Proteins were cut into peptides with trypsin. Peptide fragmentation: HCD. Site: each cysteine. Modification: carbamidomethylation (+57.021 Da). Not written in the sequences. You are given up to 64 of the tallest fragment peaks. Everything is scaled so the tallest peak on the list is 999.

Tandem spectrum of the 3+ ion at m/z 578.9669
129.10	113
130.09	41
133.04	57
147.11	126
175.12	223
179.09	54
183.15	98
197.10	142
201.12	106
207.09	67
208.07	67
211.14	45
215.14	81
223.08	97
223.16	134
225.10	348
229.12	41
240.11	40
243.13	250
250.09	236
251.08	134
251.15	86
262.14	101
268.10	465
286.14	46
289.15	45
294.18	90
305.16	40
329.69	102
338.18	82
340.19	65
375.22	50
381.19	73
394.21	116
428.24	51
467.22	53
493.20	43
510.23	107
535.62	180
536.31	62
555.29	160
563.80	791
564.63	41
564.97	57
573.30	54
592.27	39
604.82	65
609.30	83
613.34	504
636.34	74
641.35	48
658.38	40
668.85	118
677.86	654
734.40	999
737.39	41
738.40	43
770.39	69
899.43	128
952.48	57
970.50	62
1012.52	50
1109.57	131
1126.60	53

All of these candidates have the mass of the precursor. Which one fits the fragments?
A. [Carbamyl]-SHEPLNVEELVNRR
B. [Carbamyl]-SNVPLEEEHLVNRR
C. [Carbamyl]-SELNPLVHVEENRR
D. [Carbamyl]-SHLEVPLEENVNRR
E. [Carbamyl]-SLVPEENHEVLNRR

Choice D, [Carbamyl]-SHLEVPLEENVNRR.

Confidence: 99%
Matched peaks: y(1) at 175.12; int. PL-CO at 183.15; int. EV-CO at 201.12; int. PL at 211.14; int. LE-CO at 215.14; int. HL-CO at 223.16; int. EV at 229.12; a(2) at 240.11; int. LE at 243.13; b(2)-H2O at 250.09; int. HL at 251.15; b(2) at 268.10; y(5)++ at 329.69; int. PLE at 340.19; b(3) at 381.19; y(6)++ at 394.21; y(3)-NH3 at 428.24; b(4) at 510.23; y(13)+++ at 535.62; y(9)-NH3++ at 555.29; y(9)++ at 563.80; precursor-NH3+++ at 573.30; y(10)-NH3++ at 604.82; b(5) at 609.30; y(10)++ at 613.34; y(5)-NH3 at 641.35; y(5) at 658.38; y(11)-H2O++ at 668.85; y(11)++ at 677.86; y(12)++ at 734.40; y(6)-NH3 at 770.39; y(7)-NH3 at 899.43; y(8)-NH3 at 1012.52; y(9)-NH3 at 1109.57; y(9) at 1126.60